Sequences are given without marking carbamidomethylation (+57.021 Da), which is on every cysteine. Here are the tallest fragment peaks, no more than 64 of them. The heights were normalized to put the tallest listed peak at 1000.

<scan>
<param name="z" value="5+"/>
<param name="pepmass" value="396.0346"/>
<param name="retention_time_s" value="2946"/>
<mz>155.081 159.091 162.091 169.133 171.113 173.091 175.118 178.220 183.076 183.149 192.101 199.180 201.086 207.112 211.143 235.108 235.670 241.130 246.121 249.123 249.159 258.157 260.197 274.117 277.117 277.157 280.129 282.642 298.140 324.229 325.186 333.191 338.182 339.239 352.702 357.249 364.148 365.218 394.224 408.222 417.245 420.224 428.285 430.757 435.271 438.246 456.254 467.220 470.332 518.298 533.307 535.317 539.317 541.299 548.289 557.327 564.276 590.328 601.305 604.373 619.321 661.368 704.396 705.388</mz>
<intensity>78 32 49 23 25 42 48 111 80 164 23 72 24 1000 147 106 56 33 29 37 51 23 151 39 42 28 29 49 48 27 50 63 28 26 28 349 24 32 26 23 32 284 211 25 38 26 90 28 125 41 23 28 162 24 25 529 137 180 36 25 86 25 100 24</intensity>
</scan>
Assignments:
y2 260.20
y4 470.33
y4++ 235.67
b5 619.32
b7++ 408.22
b5-H2O 601.31
Best candidate: YTRPTPVQK(gg)HAIPIIK
Match confidence: very likely, 90%
Could also be: nothing close
Precursor mass error: -0.0 ppm
Share of listed intensity explained: 8%
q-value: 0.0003

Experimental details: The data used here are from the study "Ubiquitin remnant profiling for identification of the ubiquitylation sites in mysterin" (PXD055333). The sample is from Homo sapiens. Conditions of this sample: strain: HEK293T; material: cells; genotype: mysterin RING finger and ATPase mutant (H4014N/K2426A/K2775A) overexpression; extract: K-ε-GG ubiquitin remnant peptide enrichment. The protein sample was treated with trypsin for digestion. MS instrument: Orbitrap Fusion Lumos | fragmentation: HCD.